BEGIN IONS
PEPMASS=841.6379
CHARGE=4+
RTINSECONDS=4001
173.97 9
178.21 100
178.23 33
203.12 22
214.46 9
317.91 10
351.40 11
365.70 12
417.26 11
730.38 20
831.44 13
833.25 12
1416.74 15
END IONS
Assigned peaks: 417.26 y2 | 730.38 y5 | 365.70 y5^2 | 831.44 y6 | 203.12 a2
Candidates:
#1 MVDENC[Carbamidomethyl]VGFDHTVKPVSDMELETPTDK[GG]R - 0.60
#2 none of these - 0.40
Measured neutral mass: 3362.522 Da

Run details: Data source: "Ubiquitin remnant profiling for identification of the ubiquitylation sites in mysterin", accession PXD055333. Species: Homo sapiens. Conditions of this sample: strain: HEK293T; material: cells; genotype: mysterin RING finger and ATPase mutant (H4014N/K2426A/K2775A) overexpression; extract: K-ε-GG ubiquitin remnant peptide enrichment. The digesting enzyme was trypsin. Spectra were recorded on Orbitrap Fusion Lumos using HCD fragmentation.